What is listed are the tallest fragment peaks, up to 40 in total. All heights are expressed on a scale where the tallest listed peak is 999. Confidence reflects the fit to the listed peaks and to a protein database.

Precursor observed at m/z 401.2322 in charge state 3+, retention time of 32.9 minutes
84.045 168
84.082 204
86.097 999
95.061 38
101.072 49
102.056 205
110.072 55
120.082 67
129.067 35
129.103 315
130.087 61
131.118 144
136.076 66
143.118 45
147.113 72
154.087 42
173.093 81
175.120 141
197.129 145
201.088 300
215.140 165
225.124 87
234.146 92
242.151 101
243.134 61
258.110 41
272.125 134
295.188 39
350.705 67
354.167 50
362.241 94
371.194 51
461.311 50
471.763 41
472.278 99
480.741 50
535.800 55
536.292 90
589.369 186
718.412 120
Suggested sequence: LQELEGAVKSK (prob. 0.99)
Mods: none; Theoretical neutral mass: 1200.6714 Da; Matched intensity: 71%; Residues the ladder does not order: L1-Q2, G6-A7
Fragment annotation: y1 +K (147.113), y2 +S (234.146), y3 +K (362.241), y4 +V (461.311), y6 +GA (589.369), y6++ (295.188), y7 +E (718.412), b2 +LQ (242.151), b3 +E (371.194), y1-H2O (129.103), y1-NH3 (130.087), y7-H2O++ (350.705), y9-H2O++ (471.763), y10-H2O++ (535.800), y10-NH3++ (536.292), b2-NH3 (225.124), b3-NH3 (354.167), internal GA (129.067), internal EL-CO (215.140), internal EL (243.134), internal QE (258.110), Imm-E-H2O (84.045), Imm-K-NH3 (84.082), Imm-L/I (86.097), Imm-Q (101.072), Imm-E (102.056)

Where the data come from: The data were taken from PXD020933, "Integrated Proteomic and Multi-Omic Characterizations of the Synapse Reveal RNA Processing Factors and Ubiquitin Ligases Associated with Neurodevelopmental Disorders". The study covers Homo sapiens and Mus musculus. Digestion protease: trypsin. Precursors were fragmented using HCD; instrument: Q Exactive.